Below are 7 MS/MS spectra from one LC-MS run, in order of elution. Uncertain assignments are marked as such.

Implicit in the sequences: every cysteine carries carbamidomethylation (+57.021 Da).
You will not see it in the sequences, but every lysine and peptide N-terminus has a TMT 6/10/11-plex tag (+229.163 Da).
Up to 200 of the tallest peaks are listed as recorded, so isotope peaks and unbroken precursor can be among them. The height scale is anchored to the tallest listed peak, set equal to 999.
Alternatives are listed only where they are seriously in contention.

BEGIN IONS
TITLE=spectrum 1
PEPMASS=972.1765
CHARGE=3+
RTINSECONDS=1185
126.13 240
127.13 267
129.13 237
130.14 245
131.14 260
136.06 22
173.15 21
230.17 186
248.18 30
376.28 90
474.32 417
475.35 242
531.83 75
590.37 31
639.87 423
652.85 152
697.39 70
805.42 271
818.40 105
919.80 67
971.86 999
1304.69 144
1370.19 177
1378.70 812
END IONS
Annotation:
tag reporter 126.13
tag reporter 127.13
tag reporter 129.13
tag reporter 130.14
tag reporter 131.14
whole tag 230.17
y1 376.28
y4(2+) 474.32
y2 475.35
y5(2+) 531.83
y3 590.37
y7(2+) 639.87
b8(2+) 652.85
y8(2+) 697.39
y10(2+) 805.42
b11(2+) 818.40
b8 1304.69
Putative peptide: SGKNSQEDSEDSEDKDVK as its M+1 isotope
How sure: probable, 90%
Formula: C109[13C]16H205N27[15N]4O47

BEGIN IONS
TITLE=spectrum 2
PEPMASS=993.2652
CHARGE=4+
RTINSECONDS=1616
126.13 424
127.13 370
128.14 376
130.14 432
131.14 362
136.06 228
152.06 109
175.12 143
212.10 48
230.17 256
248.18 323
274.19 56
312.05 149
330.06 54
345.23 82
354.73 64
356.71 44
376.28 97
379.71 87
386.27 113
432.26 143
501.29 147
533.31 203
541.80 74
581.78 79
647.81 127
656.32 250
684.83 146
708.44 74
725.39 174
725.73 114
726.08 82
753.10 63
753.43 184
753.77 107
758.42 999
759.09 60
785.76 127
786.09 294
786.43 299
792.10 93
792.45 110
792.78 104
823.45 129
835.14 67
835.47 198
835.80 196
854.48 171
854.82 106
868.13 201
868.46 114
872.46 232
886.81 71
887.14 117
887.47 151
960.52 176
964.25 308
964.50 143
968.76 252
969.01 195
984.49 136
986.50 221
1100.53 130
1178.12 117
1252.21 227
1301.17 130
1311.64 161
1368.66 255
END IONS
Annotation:
tag reporter 126.13
tag reporter 127.13
tag reporter 128.14
tag reporter 130.14
tag reporter 131.14
y1 175.12
internal PN 212.10
whole tag 230.17
y2 274.19
y3 345.23
b4-98(2+) 354.73
y7(2+) 379.71
b1 386.27
y4 432.26
y5 533.31
y12-17(2+) 647.81
y12(2+) 656.32
y13(2+) 684.83
b4-98 708.44
y7 758.42
y8 872.46
b20(3+) 886.81
b20(3+) 13C 887.14
b20(3+) 13C2 887.47
y9 986.50
y10 1100.53
b17-18(2+) 1178.12
b19-98(2+) 1252.21
y12 1311.64
y13 1368.66
Putative peptide: RPRS(+79.97)PGSNSKVPEIEVTVEGPNNNNPQTSAVR as its M+1 isotope
How sure: possible, 50%
Next best: RPRS(+79.97)PGSN(+0.98)SKVPEIEVTVEGPNNNNPQTSAVR, unlikely, 35%; something else, unlikely, 15%

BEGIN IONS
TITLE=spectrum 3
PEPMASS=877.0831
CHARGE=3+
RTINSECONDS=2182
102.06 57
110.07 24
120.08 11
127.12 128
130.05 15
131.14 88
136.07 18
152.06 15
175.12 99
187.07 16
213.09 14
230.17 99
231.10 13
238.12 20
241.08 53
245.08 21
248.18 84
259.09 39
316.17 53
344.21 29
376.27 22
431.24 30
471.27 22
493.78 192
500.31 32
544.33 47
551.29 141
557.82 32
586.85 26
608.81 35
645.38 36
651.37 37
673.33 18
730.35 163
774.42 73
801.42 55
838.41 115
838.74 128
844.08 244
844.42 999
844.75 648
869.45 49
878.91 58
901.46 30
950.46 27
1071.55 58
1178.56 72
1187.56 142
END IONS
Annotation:
E immonium 102.06
H immonium 110.07
tag reporter 127.12
tag reporter 131.14
y1 175.12
internal TE-18 213.09
whole tag 230.17
internal TE 231.10
internal ED 245.08
y4(2+) 316.17
b1 344.21
b2 431.24
y7(2+) 493.78
b3 544.33
y8(2+) 551.29
y9(2+) 608.81
b4 645.38
y10(2+) 673.33
y11(2+) 730.35
b5 774.42
precursor-98(3+) 844.08
precursor-98(3+) 13C 844.42
precursor-98(3+) 13C2 844.75
y14-98(2+) 878.91
b8-98 1071.55
b18-98(2+) 1178.56
Putative peptide: NSITEIS(+79.97)DNEDDLLEYHRR as its M+1 isotope
How sure: confident, 99%
Formula: C104[13C]4H172N30[15N]O43P

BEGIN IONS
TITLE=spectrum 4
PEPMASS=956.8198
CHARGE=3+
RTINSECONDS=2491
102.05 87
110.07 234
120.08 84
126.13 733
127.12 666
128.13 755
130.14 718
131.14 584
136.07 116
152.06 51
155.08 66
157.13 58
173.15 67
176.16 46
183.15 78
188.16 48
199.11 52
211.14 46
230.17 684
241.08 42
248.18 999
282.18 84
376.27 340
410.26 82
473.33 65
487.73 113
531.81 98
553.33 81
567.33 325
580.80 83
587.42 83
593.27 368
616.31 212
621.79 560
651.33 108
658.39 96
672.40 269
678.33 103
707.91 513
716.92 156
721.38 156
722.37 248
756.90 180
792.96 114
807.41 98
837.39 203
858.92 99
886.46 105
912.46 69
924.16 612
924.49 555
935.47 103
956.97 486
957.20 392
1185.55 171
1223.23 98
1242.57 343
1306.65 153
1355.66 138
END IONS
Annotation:
H immonium 110.07
tag reporter 126.13
tag reporter 127.12
tag reporter 128.13
tag reporter 130.14
tag reporter 131.14
internal GP 155.08
internal PL-28 183.15
internal PL 211.14
whole tag 230.17
internal APL 282.18
y1 376.27
b3-98(2+) 410.26
y6(2+) 487.73
b5-98(2+) 531.81
b6-98(2+) 567.33
b5(2+) 580.80
b1 587.42
y9(2+) 593.27
b6(2+) 616.31
y10(2+) 621.79
y3 651.33
b8-98(2+) 672.40
y11(2+) 678.33
b9-98(2+) 707.91
b8(2+) 721.38
y4 722.37
b9(2+) 756.90
b11-98(2+) 792.96
y5 837.39
y9 1185.55
y10 1242.57
y11 1355.66
Putative peptide: KYS(+79.97)WGAPLAIGPGGHDACDK as its M+1 isotope
How sure: confident, 99%
Formula: C117[13C]12H199N29[15N]3O37PS

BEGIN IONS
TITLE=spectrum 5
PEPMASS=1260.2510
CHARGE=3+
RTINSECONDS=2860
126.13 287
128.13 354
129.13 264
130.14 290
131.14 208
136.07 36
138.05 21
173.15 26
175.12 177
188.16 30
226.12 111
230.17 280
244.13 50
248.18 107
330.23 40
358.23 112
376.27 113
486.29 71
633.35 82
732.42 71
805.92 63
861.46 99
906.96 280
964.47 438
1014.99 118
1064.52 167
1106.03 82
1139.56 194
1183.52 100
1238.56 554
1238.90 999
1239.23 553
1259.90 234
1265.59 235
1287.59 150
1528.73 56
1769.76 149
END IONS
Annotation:
tag reporter 126.13
tag reporter 128.13
tag reporter 129.13
tag reporter 130.14
tag reporter 131.14
Y immonium 136.07
y1 175.12
whole tag 230.17
a1 330.23
b1 358.23
b2 486.29
b3 633.35
b4 732.42
b9(2+) 805.92
b5 861.46
b11(2+) 906.96
b12(2+) 964.47
b13(2+) 1014.99
b14(2+) 1064.52
b15-18(2+) 1106.03
b7 1139.56
b17(2+) 1265.59
Putative peptide: QQFVEYDKNSDDTVTWDEYNIQM(+15.99)YDR as its M+2 isotope
How sure: likely, 80%
Next best: QQFVEYDKNSDDTVTWDEYN(+0.98)IQM(+15.99)YDR as its M+1 isotope, unlikely, 10%; QQFVEYDKNSDDTVTWDEYNIQ(+0.98)M(+15.99)YDR as its M+1 isotope, unlikely, 5%

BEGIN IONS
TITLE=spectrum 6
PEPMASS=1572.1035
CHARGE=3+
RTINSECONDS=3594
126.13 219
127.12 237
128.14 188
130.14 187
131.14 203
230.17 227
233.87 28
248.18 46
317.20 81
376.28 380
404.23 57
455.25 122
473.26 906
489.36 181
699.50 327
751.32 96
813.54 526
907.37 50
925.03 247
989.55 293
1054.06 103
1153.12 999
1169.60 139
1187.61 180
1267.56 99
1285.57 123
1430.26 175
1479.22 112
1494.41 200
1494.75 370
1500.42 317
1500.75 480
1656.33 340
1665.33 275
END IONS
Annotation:
tag reporter 126.13
tag reporter 127.12
tag reporter 128.14
tag reporter 130.14
tag reporter 131.14
whole tag 230.17
b1 317.20
y1 376.28
b2 404.23
b3-98 473.26
y2 489.36
y4 699.50
b5-18 751.32
y5 813.54
y15(2+) 925.03
y16(2+) 989.55
y17(2+) 1054.06
y19(2+) 1153.12
b10-98 1187.61
b10 1285.57
y25-98(2+) 1430.26
Putative peptide: SSS(+79.97)PTSSLTQPIEMPTLSSS(+79.97)PTEERPTVGPGQQDNPLLK as its M+2 isotope
How sure: likely, 70%
Next best: SSS(+79.97)PTSSLTQPIEMPTLS(+79.97)SSPTEERPTVGPGQQDNPLLK as its M+2 isotope, unlikely, 5%; something else, unlikely, 25%

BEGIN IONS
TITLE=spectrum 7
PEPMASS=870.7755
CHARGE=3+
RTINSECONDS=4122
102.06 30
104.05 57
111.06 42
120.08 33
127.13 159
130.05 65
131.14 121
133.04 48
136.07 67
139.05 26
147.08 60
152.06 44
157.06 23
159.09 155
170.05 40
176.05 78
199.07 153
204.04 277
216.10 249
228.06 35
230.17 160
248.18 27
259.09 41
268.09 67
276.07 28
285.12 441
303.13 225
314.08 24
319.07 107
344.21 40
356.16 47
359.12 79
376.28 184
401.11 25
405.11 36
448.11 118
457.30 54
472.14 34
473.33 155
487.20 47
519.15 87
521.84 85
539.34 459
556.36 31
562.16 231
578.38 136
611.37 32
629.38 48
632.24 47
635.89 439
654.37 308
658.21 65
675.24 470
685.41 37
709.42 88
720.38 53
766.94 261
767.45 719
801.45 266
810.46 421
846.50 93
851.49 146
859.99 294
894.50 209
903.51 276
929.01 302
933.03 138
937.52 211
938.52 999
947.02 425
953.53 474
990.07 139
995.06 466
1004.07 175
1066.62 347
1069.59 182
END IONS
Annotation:
E immonium 102.06
M immonium 104.05
F immonium 120.08
tag reporter 127.13
tag reporter 131.14
y1 147.08
y2-98 216.10
whole tag 230.17
y3-98 303.13
y2 314.08
b1 344.21
y3 401.11
b2 457.30
y4 472.14
b5(2+) 521.84
b3-17 539.34
b3 556.36
b6(2+) 578.38
b7(2+) 635.89
b4 685.41
b8(2+) 709.42
b9(2+) 766.94
b9(2+) 13C 767.45
b10-18(2+) 801.45
b10(2+) 810.46
b11(2+) 859.99
b12-18(2+) 894.50
b12(2+) 903.51
b13-17(2+) 938.52
b13(2+) 947.02
b14-17(2+) 995.06
Putative peptide: NIVEKIDFDSVSSIMASS(+79.97)Q as its M+2 isotope
How sure: probable, 95%
Formula: C104[13C]8H185N24[15N]2O40PS

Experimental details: The sample material stems from Homo sapiens. The study compares two structurally related multi-kinase inhibitors, foretinib and cabozantinib, in lung cancer cells to explain their different anticancer activity. This dataset holds IMAC phosphoproteomics of H1155 cells treated with either drug or DMSO in duplicate, with all six samples combined in one TMT 6-plex pool and split into fractions. Conditions of this sample: strain: NCI-H1155; material: cells; health: lung cancer cell line; dose: 1 µM; time: 3 h; extract: IMAC phosphopeptide enrichment; tmt channels: DMSO vehicle, foretinib, cabozantinib (duplicates each). The peptides result from digestion with trypsin. Measurements were performed with Q Exactive as the instrument.